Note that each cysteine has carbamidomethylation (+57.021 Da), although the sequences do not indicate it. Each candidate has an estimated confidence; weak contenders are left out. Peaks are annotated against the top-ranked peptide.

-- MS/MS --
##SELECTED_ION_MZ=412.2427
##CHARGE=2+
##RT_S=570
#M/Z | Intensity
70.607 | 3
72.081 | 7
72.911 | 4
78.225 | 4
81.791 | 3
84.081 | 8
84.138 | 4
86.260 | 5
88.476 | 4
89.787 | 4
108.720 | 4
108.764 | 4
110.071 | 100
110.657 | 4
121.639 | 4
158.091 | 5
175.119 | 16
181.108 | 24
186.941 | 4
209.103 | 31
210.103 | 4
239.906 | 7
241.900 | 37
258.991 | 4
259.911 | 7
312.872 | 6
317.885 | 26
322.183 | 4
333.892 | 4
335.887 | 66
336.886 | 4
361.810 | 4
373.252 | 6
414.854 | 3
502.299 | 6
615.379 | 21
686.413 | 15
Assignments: imm V at 72.081, imm H at 110.071, y1-NH3 at 158.091, y1 at 175.119, a2 at 181.108, b2 at 209.103, b3 at 322.183, y3 at 373.252, y4 at 502.299, y5 at 615.379, y6 at 686.413
Likeliest peptide: HAIEVVR
Estimated confidence: 99%
Alternatives: none
PTMs: none
Elemental formula: C36H62N12O10
Error: -0.4 ppm
Intensity explained: 51%
Bond coverage: 5 of 6
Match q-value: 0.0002
Protein: Phospho-2-dehydro-3-deoxyheptonate aldolase (ASPBRDRAFT_137439, A0A1L9U532)
Taxon: Aspergillus brasiliensis

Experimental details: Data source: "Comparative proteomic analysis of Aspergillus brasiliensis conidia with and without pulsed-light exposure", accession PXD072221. The sample comes from Aspergillus brasiliensis CBS 101740. Sample details: strain: CBS 101740; material: conidia; treatment: untreated control; dose: 0 J/cm2. The protein sample was treated with trypsin for digestion. MS used: Q Exactive HF.